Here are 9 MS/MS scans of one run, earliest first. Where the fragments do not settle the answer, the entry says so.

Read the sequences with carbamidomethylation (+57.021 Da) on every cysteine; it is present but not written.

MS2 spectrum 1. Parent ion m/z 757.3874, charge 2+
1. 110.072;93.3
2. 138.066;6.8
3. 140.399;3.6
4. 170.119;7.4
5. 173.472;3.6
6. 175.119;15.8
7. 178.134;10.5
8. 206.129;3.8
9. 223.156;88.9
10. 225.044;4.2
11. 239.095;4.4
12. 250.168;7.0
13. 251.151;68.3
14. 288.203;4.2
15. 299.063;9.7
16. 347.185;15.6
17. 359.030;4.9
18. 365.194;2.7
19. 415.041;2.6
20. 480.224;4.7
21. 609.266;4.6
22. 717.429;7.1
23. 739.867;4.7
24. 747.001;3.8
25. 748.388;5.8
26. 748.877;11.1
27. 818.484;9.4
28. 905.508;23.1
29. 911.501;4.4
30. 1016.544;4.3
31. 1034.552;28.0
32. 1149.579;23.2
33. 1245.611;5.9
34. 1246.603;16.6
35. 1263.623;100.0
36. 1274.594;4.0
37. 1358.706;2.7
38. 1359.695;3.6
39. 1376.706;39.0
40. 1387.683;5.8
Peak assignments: 175.12 -> y1 +R; 288.20 -> y2 +I; 717.43 -> y5 +SK(hib)Q; 818.48 -> y6 +T; 905.51 -> y7 +S; 1034.55 -> y8 +E; 1149.58 -> y9 +D; 1263.62 -> y10 +N; 1376.71 -> y11 +L; 251.15 -> b2 +HL; 365.19 -> b3 +N; 480.22 -> b4 +D; 609.27 -> b5 +E; 1016.54 -> y8-H2O; 1245.61 -> y10-H2O; 1246.60 -> y10-NH3; 1358.71 -> y11-H2O; 347.19 -> b3-H2O; 223.16 -> a2; 748.39 -> parent-H2O++; 748.88 -> parent-NH3++; 110.07 -> imm. H
Suggested sequence: HLNDESTSK(hib)QIR, probable
Mods: hydroxyisobutyrylation on K9; Share of listed intensity explained: 86%; Protein match: CYFIP-related Rac1 interactor A (Cyria, Q8BHZ0)

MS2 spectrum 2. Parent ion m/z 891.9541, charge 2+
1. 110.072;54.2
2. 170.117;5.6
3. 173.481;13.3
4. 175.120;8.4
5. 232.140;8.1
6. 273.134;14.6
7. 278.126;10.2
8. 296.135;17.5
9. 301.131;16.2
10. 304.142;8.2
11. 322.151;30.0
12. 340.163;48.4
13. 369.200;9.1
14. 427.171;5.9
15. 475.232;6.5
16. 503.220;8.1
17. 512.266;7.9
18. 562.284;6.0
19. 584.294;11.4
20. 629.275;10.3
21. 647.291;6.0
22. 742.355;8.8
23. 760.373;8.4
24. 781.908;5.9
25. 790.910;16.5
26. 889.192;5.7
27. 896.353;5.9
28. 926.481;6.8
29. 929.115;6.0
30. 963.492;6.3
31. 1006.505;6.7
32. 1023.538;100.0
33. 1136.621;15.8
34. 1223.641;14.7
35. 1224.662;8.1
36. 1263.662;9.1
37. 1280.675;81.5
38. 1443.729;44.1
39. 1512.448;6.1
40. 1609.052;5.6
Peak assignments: 175.12 -> y1 +R; 232.14 -> y2 +G; 369.20 -> y3 +H; 584.29 -> y5 +SQ; 926.48 -> y7 +QK(hib); 1023.54 -> y8 +P; 512.27 -> y8++; 1136.62 -> y9 +L; 1223.64 -> y10 +S; 1280.68 -> y11 +G; 1443.73 -> y12 +Y; 790.91 -> y13++ +H; 340.16 -> b3 +TTH; 503.22 -> b4 +Y; 647.29 -> b6 +GS; 760.37 -> b7 +L; 1006.51 -> y8-NH3; 1263.66 -> y11-NH3; 781.91 -> y13-H2O++; 322.15 -> b3-H2O; 629.28 -> b6-H2O; 742.36 -> b7-H2O; 475.23 -> a4; 273.13 -> internal HY-CO; 301.13 -> internal HY; 110.07 -> imm. H
Suggested sequence: TTHYGSLPQK(hib)SQHGR, probable
Mods: hydroxyisobutyrylation on K10; Share of listed intensity explained: 83%; Protein match: Myelin basic protein (Mbp, P04370)

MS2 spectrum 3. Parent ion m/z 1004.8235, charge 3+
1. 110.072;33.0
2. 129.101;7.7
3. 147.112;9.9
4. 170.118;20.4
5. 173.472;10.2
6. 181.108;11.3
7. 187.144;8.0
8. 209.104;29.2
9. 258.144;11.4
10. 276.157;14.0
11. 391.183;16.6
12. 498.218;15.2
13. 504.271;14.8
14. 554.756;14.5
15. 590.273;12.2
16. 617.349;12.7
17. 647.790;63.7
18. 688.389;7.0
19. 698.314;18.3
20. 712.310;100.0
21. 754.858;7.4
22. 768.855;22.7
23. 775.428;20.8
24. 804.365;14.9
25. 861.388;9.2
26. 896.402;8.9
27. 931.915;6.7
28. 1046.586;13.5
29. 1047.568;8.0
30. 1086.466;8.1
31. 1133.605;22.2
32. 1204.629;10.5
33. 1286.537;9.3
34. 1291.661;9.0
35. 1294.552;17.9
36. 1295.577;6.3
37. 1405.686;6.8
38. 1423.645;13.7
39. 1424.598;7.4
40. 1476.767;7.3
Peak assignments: 147.11 -> y1 +K; 276.16 -> y2 +E; 391.18 -> y3 +D; 504.27 -> y4 +L; 617.35 -> y5 +L; 688.39 -> y6 +A; 775.43 -> y7 +S; 1046.59 -> y9 +GK(hib); 1133.61 -> y10 +S; 1204.63 -> y11 +A; 1291.66 -> y12 +S; 1476.77 -> y14 +AN; 209.10 -> b2 +HA; 498.22 -> b8++; 554.76 -> b9++ +L; 590.27 -> b10++ +A; 1294.55 -> b11 +D; 647.79 -> b11++; 712.31 -> b12++ +E; 768.86 -> b13++ +I; 804.37 -> b14++ +A; 861.39 -> b15++ +N; 129.10 -> y1-H2O; 258.14 -> y2-H2O; 896.40 -> b16-NH3++; 931.92 -> b17-NH3++; 181.11 -> a2; 110.07 -> imm. H
Suggested sequence: HAEQERDELADEIANSASGK(hib)SALLDEK, probable
Mods: hydroxyisobutyrylation on K20; Share of listed intensity explained: 81%; Protein match: Myosin-10 (Myh10, Q61879)

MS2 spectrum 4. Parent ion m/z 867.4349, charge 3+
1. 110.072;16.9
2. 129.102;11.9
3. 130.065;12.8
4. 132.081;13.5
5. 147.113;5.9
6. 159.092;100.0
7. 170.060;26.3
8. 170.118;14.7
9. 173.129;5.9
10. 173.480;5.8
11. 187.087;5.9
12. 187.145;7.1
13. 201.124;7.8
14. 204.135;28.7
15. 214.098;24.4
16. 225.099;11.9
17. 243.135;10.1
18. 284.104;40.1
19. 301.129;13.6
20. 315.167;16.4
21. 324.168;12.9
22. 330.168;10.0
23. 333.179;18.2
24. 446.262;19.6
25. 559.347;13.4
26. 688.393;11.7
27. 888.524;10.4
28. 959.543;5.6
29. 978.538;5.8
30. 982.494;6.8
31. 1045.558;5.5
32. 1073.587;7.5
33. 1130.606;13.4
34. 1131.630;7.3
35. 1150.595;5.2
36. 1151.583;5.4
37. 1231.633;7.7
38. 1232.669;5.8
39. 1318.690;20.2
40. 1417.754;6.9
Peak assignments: 147.11 -> y1 +K; 204.14 -> y2 +G; 333.18 -> y3 +E; 446.26 -> y4 +L; 559.35 -> y5 +L; 688.39 -> y6 +E; 959.54 -> y9 +ASL; 1073.59 -> y11 +GG; 1130.61 -> y12 +G; 1318.69 -> y14 +ST; 1417.75 -> y15 +V; 1150.60 -> y22++; 301.13 -> b2 +WN; 129.10 -> y1-H2O; 315.17 -> y3-H2O; 284.10 -> b2-NH3; 173.13 -> internal SL-CO; 201.12 -> internal SL; 225.10 -> internal SH; 243.14 -> internal LE; 324.17 -> internal VSH; 330.17 -> internal DK(hib); 110.07 -> imm. H; 159.09 -> imm. W
Suggested sequence: WNTEDK(hib)VSHVSTGGGASLELLEGK, probable
Mods: hydroxyisobutyrylation on K6; Share of listed intensity explained: 71%; Protein match: Phosphoglycerate kinase 1 (Pgk1, P09411)

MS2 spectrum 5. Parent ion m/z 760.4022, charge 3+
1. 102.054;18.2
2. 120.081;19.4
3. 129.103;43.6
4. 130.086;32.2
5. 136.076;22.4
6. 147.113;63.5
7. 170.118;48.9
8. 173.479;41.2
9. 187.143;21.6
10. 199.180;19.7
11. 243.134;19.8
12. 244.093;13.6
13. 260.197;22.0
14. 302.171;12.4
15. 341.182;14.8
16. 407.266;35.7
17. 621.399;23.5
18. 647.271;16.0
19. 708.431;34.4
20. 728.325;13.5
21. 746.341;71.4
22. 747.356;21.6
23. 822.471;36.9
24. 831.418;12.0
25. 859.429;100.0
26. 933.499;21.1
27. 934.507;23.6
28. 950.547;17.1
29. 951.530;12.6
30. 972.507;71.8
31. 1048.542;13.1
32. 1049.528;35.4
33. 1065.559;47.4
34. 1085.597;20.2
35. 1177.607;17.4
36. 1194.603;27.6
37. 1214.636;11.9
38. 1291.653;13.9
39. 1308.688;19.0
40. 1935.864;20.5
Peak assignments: 147.11 -> y1 +K; 260.20 -> y2 +I; 407.27 -> y3 +F; 621.40 -> y4 +K(hib); 708.43 -> y5 +S; 822.47 -> y6 +N; 1065.56 -> y8 +DQ; 1194.60 -> y9 +E; 647.27 -> b5; 746.34 -> b6 +V; 859.43 -> b7 +L; 972.51 -> b8 +L; 1085.60 -> b9 +L; 1214.64 -> b10 +E; 129.10 -> y1-H2O; 130.09 -> y1-NH3; 933.50 -> y7-NH3; 1048.54 -> y8-NH3; 728.33 -> b6-H2O; 243.13 -> internal LE; 244.09 -> internal DQ; 302.17 -> internal SK(hib); 102.05 -> imm. E; 120.08 -> imm. F; 934.51 -> y7-NH3 isotope
Suggested sequence: KMEEEVLLLEDQNSK(hib)FIK, probable
Mods: hydroxyisobutyrylation on K15; Share of listed intensity explained: 71%; Protein match: Myosin-10 (Myh10, Q61879)

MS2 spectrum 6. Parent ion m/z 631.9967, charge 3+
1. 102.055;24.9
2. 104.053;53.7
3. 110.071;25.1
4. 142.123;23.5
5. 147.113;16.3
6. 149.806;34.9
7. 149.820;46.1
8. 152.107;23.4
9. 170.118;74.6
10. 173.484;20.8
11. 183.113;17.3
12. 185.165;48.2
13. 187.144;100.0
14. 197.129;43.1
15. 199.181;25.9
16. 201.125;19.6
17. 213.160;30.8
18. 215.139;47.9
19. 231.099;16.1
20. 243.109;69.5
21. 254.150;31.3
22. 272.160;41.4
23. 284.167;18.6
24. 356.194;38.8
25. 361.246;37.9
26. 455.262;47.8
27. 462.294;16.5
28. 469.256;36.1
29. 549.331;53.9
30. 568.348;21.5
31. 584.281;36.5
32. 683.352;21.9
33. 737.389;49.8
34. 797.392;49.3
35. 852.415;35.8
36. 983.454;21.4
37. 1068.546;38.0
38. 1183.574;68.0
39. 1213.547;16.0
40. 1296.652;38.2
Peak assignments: 147.11 -> y1 +K; 361.25 -> y2 +K(hib); 462.29 -> y3 +T; 549.33 -> y4 +S; 737.39 -> y6 +GM; 852.42 -> y7 +D; 983.45 -> y8 +M; 1213.55 -> y10 +TE; 213.16 -> b2 +VI; 455.26 -> b4 +NQ; 568.35 -> b5 +I; 185.17 -> a2; 356.19 -> internal INQ; 102.06 -> imm. E; 104.05 -> imm. M
Suggested sequence: VINQILTEMDGMSTK(hib)K, probable
Mods: hydroxyisobutyrylation on K15; Share of listed intensity explained: 35%; Protein match: Transitional endoplasmic reticulum ATPase (Vcp, Q01853)

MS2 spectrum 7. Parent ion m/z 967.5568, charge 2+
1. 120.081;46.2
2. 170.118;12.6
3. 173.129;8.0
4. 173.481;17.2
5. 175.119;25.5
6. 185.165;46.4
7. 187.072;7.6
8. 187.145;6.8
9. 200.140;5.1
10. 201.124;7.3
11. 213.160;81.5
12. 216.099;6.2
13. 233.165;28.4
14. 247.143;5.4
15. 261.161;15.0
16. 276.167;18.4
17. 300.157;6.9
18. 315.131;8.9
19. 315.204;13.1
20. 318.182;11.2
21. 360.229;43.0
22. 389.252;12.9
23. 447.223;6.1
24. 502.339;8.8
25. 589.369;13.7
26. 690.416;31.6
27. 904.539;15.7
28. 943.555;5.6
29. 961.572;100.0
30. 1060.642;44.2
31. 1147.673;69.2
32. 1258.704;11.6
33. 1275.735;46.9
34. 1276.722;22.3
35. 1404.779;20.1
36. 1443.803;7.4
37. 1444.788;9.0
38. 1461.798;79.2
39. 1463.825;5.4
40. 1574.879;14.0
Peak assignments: 175.12 -> y1 +R; 276.17 -> y2 +T; 389.25 -> y3 +I; 502.34 -> y4 +L; 589.37 -> y5 +S; 690.42 -> y6 +T; 961.57 -> y8 +GK(hib); 1060.64 -> y9 +V; 1147.67 -> y10 +S; 1275.74 -> y11 +Q; 1404.78 -> y12 +E; 1461.80 -> y13 +G; 1574.88 -> y14 +L; 213.16 -> b2 +LV; 360.23 -> b3 +F; 943.56 -> y8-H2O; 1258.70 -> y11-NH3; 185.17 -> a2; 173.13 -> internal SL-CO; 187.07 -> internal GE; 201.12 -> internal SL; 216.10 -> internal QS; 233.17 -> internal FL-CO; 247.14 -> internal VF; 261.16 -> internal FL; 300.16 -> internal LGE; 315.13 -> internal GEQ; 318.18 -> internal FLG; 447.22 -> internal FLGE; 120.08 -> imm. F
Suggested sequence: LVFLGEQSVGK(hib)TSLITR, probable
Mods: hydroxyisobutyrylation on K11; Share of listed intensity explained: 88%

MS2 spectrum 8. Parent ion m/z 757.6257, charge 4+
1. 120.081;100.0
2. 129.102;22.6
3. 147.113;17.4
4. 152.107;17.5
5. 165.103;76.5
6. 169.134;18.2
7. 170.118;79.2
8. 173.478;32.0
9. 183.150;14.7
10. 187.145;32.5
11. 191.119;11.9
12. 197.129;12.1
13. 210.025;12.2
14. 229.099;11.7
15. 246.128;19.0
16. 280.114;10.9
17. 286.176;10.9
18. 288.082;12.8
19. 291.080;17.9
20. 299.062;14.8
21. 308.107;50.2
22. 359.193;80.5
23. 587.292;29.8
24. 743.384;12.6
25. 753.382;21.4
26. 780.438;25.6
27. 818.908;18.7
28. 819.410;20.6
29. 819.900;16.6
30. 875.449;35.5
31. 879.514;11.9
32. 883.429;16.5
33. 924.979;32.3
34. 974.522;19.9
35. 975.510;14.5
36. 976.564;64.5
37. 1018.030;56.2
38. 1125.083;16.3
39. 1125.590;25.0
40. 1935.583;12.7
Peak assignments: 147.11 -> y1 +K; 359.19 -> y3 +PD; 587.29 -> y5 +PM; 743.38 -> y7 +GV; 753.38 -> y14++; 818.91 -> y15++ +M; 875.45 -> y16++ +L; 924.98 -> y17++ +V; 974.52 -> y18++ +V; 1018.03 -> y19++ +S; 1125.08 -> y20++ +K(hib); 308.11 -> b2 +FC; 129.10 -> y1-H2O; 280.11 -> a2; 169.13 -> internal VP-CO; 197.13 -> internal VP; 229.10 -> internal PM; 286.18 -> internal AK(hib); 288.08 -> internal DN(deam)G; 120.08 -> imm. F; 819.41 -> y15++ isotope; 1125.59 -> y20++ isotope
Suggested sequence: FCLDN(deam)GAK(hib)SVVLMSHLGRPDGVPMPDK, possible

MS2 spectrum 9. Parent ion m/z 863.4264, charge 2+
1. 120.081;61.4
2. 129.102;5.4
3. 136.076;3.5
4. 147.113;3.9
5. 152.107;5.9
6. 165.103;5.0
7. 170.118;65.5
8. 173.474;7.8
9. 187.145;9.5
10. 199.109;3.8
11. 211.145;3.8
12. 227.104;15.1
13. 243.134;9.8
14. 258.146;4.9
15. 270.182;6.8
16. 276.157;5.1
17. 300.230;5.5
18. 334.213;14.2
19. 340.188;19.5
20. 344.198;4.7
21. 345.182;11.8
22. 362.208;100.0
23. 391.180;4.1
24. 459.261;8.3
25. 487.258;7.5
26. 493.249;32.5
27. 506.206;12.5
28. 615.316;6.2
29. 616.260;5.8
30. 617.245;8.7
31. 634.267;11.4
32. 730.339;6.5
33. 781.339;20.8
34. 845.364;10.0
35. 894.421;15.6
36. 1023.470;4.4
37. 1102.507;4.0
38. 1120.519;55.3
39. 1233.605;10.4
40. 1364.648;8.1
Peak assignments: 147.11 -> y1 +K; 276.16 -> y2 +E; 391.18 -> y3 +D; 506.21 -> y4 +D; 634.27 -> y5 +Q; 781.34 -> y6 +F; 894.42 -> y7 +L; 1023.47 -> y8 +E; 1120.52 -> y9 +P; 1233.61 -> y10 +L; 1364.65 -> y11 +M; 362.21 -> b2 +FK(hib); 493.25 -> b3 +M; 129.10 -> y1-H2O; 258.15 -> y2-H2O; 616.26 -> y5-H2O; 617.25 -> y5-NH3; 1102.51 -> y9-H2O; 344.20 -> b2-H2O; 345.18 -> b2-NH3; 334.21 -> a2; 199.11 -> internal PE-CO; 211.15 -> internal LP; 227.10 -> internal PE; 243.13 -> internal EL; 340.19 -> internal LPE; 459.26 -> internal K(hib)ML; 487.26 -> internal PELF; 615.32 -> internal PELFQ; 730.34 -> internal PELFQD; 120.08 -> imm. F
Suggested sequence: FK(hib)MLPELFQDDEK, probable
Mods: hydroxyisobutyrylation on K2; Share of listed intensity explained: 80%; Protein match: Unconventional myosin-Va (Myo5a, Q99104)

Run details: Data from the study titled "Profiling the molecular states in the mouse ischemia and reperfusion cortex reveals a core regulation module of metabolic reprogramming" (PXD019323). Sampled organism(s): Mus musculus. Protein digestion was performed with trypsin. Instrument: Q Exactive Plus; fragmentation: HCD.